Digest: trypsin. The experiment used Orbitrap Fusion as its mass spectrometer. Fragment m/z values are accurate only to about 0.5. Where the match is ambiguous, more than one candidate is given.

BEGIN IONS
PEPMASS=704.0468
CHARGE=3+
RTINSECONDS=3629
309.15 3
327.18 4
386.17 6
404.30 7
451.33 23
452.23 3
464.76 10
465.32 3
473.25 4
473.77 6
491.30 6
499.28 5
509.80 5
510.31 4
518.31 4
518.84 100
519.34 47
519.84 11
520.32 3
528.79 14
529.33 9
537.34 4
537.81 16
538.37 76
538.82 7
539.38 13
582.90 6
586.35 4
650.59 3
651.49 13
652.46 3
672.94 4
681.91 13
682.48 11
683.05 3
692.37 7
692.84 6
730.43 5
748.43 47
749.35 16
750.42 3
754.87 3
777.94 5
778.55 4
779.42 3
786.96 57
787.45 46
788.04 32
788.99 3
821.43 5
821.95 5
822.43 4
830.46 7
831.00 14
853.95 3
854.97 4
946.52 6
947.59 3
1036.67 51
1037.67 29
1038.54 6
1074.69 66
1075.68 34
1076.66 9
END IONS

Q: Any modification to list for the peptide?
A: The answer is yes: a TMTpro tag on the N-terminus, carbamidomethylation on C4, carbamidomethylation on C9 and a TMTpro tag on K13.

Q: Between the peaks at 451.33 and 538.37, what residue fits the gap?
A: The gap amounts to 87.04; the matching residue is serine (S) at residue mass 87.03.

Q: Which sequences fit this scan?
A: [TMTpro]-VSPC[Carbamidomethyl]PTQPC[Carbamidomethyl]QLSK[TMTpro] - almost certain

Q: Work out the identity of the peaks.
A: 518.84 (y6++); 538.37 (y2); 1074.69 (b7); 786.96 (b11++); 1036.67 (y6); 748.43 (b4); 1075.68 (b7 13C); 1037.67 (y6 13C); 451.33 (y1); 537.81 (b7++); 749.35 (b4 13C); 528.79 (b7-H2O++); 651.49 (y3); 681.91 (y9++); 464.76 (b6-H2O++); 830.46 (b12++); 404.30 (b1); 582.90 (y7++); 491.30 (b2); 946.52 (b6); 473.77 (b6++); 586.35 (b8++); 452.23 (y1 13C); 652.46 (y3 13C); 853.95 (y12++); 947.59 (b6 13C)